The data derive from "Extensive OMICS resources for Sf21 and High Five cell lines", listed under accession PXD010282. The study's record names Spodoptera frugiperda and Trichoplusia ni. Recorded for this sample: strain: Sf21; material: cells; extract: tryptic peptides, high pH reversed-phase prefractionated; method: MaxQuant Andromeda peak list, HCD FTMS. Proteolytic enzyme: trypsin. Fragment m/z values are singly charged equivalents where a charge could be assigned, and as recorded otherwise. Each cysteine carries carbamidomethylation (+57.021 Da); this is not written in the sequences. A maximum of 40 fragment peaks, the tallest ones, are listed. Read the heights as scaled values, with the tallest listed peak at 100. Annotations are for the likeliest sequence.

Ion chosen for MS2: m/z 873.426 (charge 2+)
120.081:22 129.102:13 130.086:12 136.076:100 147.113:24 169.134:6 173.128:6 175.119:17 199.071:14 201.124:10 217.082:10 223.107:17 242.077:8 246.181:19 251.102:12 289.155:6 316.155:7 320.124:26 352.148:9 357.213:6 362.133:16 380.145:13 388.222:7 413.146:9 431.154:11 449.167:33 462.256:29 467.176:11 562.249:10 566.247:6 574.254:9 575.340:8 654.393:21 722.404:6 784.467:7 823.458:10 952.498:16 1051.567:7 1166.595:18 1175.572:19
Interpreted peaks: 147.113 (y1 +K), 246.181 (y2 +V), 462.256 (y4 +SE), 575.340 (y5 +I), 722.404 (y6 +F), 823.458 (y7 +T), 952.498 (y8 +E), 1051.567 (y9 +V), 1166.595 (y10 +D), 217.082 (b2 +[Acetyl]-SS), 380.145 (b3 +Y), 467.176 (b4 +S), 129.102 (y1-H2O), 130.086 (y1-NH3), 357.213 (y3-H2O), 199.071 (b2-H2O), 362.133 (b3-H2O), 449.167 (b4-H2O), 562.249 (b5-H2O), 352.148 (a3), 173.128 (internal SL-CO), 201.124 (internal SL), 223.107 (internal SY-CO), 251.102 (internal SY), 120.081 (imm F), 136.076 (imm Y)
Plausible peptides:
1. [Acetyl]-SSYSLDVETFISEVK - 0.99
Formula: C78H120N16O29; Share of listed intensity explained: 74%; Cleavages seen: 12 of 14; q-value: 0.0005; Protein match: SFRICE_012287 (LOC118275049, A0A2H1VGY6); Organism: Spodoptera frugiperda; Observed mass: 1744.837 Da; Residues the ladder does not order: S1-S2, S12-E13